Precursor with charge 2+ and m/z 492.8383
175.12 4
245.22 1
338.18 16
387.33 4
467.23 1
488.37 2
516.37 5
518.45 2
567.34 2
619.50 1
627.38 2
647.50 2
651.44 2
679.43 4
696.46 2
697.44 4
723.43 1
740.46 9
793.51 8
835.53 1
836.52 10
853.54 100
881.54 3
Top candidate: (me2+4)-VLLK(me2+4)EYR
Certainty: 85%
Alternative assignments: (me2+4)-VLIK(me2+4)EYR 5%
The I/L forms fit the peaks equally well.
Modified residues: a deuterated dimethyl label on the N-terminus and a deuterated dimethyl label on K4
Formula: C47H73[2H]8N11O11
Calculated monoisotopic mass: 983.6619 Da
Mass error: +0.1 ppm
Share of listed intensity explained: 86%
Bonds covered: 6 of 6
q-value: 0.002
Neutral mass: 983.662 Da
Order taken from the database: none
Fragment ions for the leading candidate:
175.12	y1
338.18	y2
467.23	y3
627.38	y4
740.46	y5
853.54	y6
245.22	b2
518.45	b4
647.50	b5
723.43	y5-NH3
835.53	y6-H2O
836.52	y6-NH3
619.50	a5
387.33	int(LLK(me2+4))
516.37	int(LLK(me2+4)E)

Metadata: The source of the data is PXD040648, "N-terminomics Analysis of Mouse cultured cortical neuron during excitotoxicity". The origin of the sample is Mus musculus. The study asks which neuronal proteins are proteolytically processed during glutamate-induced excitotoxicity, using N-terminomics (TAILS) on cultured mouse cortical neurons. Untreated neurons and neurons treated with 100 µM glutamate, with or without 20 µM calpeptin, for 30 or 240 min were differentially dimethyl-labelled and combined 1:1, in three biological replicates. These runs appear to be fractions of a calpeptin plus glutamate, 240 min, replicate 3 mix. The sample: strain: C57BL/6; material: primary cortical neurons (embryonic, 7 days in vitro); medium: neurobasal medium with B27; extract: N-terminal peptide enrichment (TAILS); fraction: fraction 2. Protein cleavage by trypsin. The spectra come from LTQ Orbitrap, and fragmentation was by HCD.